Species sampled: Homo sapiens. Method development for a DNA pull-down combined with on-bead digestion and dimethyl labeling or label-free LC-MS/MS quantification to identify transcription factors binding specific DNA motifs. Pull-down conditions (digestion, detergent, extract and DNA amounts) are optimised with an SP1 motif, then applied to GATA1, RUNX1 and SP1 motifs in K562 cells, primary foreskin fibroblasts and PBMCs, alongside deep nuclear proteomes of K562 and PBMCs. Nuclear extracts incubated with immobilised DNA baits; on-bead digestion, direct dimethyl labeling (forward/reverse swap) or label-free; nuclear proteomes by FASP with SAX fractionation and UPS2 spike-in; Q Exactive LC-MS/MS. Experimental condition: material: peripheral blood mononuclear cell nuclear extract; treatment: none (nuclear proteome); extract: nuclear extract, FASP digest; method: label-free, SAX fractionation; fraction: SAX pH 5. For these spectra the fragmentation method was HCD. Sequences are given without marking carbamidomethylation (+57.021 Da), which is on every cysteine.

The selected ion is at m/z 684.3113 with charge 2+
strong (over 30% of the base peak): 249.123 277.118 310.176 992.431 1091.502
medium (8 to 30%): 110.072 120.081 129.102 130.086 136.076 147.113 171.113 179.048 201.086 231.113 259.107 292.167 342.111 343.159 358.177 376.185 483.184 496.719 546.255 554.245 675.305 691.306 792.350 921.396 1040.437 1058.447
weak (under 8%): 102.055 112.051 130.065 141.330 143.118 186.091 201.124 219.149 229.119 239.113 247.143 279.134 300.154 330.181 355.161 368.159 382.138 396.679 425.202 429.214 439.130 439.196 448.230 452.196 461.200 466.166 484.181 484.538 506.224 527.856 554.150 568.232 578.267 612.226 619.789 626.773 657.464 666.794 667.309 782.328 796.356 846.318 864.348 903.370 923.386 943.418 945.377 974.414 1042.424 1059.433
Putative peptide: EFVAETHEDYK
Confidence: very high
Alternatives: none
PTMs: none
Chemical formula: C61H86N14O22
Theoretical neutral mass: 1366.6041 Da
From protein: Arf-GAP with SH3 domain, ANK repeat and PH domain-containing protein 2 (ASAP2, O43150)
Location: 9-19
Organism: Homo sapiens
Precursor neutral mass: 1366.608 Da
Order not shown by the fragments: none
Peak labels:
ion	m/z
a1	102.055
immonium H	110.072
immonium F	120.081
y1-18	129.102
y1-17	130.086
immonium Y	136.076
internal-VA-28	143.118
y1	147.113
internal-VA	171.113
internal-AE	201.086
internal-FV-28	219.149
internal-TH	239.113
internal-FV	247.143
a2	249.123
b2-18	259.107
b2	277.118
y2-18	292.167
internal-VAE	300.154
y2	310.176
b3-18	358.177
internal-ETH	368.159
b3	376.185
internal-HED	382.138
y6(2+)	396.679
y3	425.202
b4-18	429.214
internal-AETH	439.196
y7-18(2+)	452.196
y7(2+)	461.200
internal-THED	483.184
y8(2+)	496.719
y9(2+)	546.255
y4	554.245
y10(2+)	619.789
prec-18(2+)	675.305
y5	691.306
y6	792.350
b7-18	796.356
y7	921.396
b8	943.418
y8-18	974.414
y8	992.431
b9-18	1040.437
b9	1058.447
y9	1091.502